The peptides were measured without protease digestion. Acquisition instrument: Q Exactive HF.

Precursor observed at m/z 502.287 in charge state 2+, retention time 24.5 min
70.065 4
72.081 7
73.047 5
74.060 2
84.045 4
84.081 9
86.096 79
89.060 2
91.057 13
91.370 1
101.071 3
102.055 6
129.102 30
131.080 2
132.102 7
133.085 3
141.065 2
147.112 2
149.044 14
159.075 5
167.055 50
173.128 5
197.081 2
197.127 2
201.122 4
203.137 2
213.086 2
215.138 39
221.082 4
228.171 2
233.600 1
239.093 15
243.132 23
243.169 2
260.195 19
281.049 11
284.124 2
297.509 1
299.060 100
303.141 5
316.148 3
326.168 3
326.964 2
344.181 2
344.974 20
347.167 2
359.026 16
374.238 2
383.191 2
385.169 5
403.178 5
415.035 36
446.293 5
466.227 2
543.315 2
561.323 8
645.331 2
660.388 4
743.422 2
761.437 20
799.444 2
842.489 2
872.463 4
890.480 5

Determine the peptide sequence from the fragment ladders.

The precursor appears at m/z 502.287 with charge 2+; its neutral mass is 1002.559 Da.

y ions read from the C-terminal end; the starting point is water plus a proton (19.018):
y1 132.102: +113.084 = L/I
y2 260.195: +128.093 = K
y? 446.293: +186.098 = a gap that may be W, or S + V (this step gives no order)
y? 561.323: +115.030 = D
y? 660.388: +99.065 = V
y? 761.437: +101.049 = T
y? 890.480: +129.043 = E
What is left from the last y ion to MH+: 113.09 = L/I

b ions read from the N-terminal end; the starting point is a proton (1.007):
b2 243.132: +242.125 = a gap that may be E + L/I, or K + N (this step gives no order)
b3 344.181: +101.049 = T
b? 872.463: +528.282 = a stretch that the mass alone does not identify
Spacing between the final b ion and MH+ minus water: 113.09 = L/I

Combined: LETVD[gap 186.098]KL. These steps give only the mass of each gap. Leu and Ile weigh the same, so both are written L.

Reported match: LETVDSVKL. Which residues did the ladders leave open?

The gap of 186.098 is SV, calculated 186.100.
The peptide's calculated mass is 1002.560 Da.

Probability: 99%
Interpreted peaks:
- 132.102: y1
- 260.195: y2
- 446.293: y4
- 561.323: y5
- 660.388: y6
- 761.437: y7
- 890.480: y8
- 243.132: b2
- 344.181: b3
- 872.463: b8
- 243.169: y2-NH3
- 543.315: y5-H2O
- 743.422: y7-H2O
- 326.168: b3-H2O
- 215.138: a2
- 316.148: int. TVD
- 403.178: int. TVDS
- 72.081: V immonium
- 74.060: T immonium
- 84.045: E-H2O immonium
- 84.081: K-NH3 immonium
- 86.096: L/I immonium
- 102.055: E immonium